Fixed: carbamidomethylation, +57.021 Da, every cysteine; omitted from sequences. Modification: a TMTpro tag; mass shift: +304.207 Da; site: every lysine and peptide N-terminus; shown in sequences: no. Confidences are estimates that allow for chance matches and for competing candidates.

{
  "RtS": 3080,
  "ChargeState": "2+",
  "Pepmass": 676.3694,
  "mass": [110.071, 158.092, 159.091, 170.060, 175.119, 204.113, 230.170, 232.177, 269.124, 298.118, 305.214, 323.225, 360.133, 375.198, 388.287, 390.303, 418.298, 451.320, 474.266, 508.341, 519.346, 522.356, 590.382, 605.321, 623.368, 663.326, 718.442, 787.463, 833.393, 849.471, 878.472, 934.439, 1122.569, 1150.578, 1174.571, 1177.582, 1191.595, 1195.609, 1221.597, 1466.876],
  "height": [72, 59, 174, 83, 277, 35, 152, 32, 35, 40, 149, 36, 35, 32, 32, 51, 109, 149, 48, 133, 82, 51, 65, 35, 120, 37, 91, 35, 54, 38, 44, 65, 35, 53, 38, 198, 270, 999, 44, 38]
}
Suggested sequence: LTAQCVAER
Match confidence: very high, 99%
Mods: only the fixed ones | Intensity explained: 28% | Organism: Mus musculus
Annotated peaks: 175.12: y1, 305.21: intact tag, 418.30: b1, 718.44: b4, 519.35: b2, 934.44: y8, 590.38: b3, 158.09: y1-NH3, 833.39: y7, 390.30: a1, 474.27: y4, 878.47: b5, 360.13: AQC internal, 375.20: y3

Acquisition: Source species: Mus musculus. Conditions of this sample: material: chondrocytes; extract: total protein (unenriched); fraction: 02. The digesting enzyme was trypsin. Recorded on Orbitrap Fusion Lumos.